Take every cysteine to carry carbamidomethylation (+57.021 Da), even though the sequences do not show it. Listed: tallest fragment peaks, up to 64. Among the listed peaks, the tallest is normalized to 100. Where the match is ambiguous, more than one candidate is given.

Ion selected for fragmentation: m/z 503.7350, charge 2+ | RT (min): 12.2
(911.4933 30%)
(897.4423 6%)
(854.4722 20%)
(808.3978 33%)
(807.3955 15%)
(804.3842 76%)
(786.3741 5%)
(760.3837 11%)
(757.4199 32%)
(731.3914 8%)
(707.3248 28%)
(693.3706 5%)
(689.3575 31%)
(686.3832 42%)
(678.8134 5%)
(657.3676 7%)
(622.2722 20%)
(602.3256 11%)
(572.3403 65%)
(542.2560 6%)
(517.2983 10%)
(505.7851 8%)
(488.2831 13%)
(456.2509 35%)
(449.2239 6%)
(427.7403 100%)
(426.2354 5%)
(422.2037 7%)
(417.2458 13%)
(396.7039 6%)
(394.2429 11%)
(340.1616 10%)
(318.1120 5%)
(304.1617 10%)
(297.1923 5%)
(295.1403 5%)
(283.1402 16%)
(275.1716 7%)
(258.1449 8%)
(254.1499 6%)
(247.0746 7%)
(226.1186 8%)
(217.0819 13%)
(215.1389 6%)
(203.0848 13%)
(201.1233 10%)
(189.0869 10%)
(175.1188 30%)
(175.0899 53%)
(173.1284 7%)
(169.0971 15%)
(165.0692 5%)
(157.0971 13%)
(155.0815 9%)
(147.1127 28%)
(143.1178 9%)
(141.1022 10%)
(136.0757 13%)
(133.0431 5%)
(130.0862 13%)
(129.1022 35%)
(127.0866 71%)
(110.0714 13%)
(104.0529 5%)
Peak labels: [(175.1188, "y1 +R"), (304.1617, "y2 +E"), (417.2458, "y3 +I"), (488.2831, "y4 +A"), (602.3256, "y5 +N"), (689.3575, "y6 +S"), (804.3842, "y7 +D"), (203.0848, "b2 +AM"), (318.1120, "b3 +D"), (786.3741, "y7-H2O"), (175.0899, "a2"), (104.0529, "imm(M)")]
Interpretation: AMDSNAIER (99%)
Elemental formula: C39H67N13O16S | Monoisotopic mass: 1005.4549 Da | Matched intensity: 23% | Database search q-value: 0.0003 | Stretches of unproven order: A1-M2

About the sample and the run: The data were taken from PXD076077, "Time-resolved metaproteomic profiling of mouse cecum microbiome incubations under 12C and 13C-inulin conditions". Protein digestion was performed with trypsin. Mass spectrometer: Orbitrap Fusion. Fragmentation method: HCD.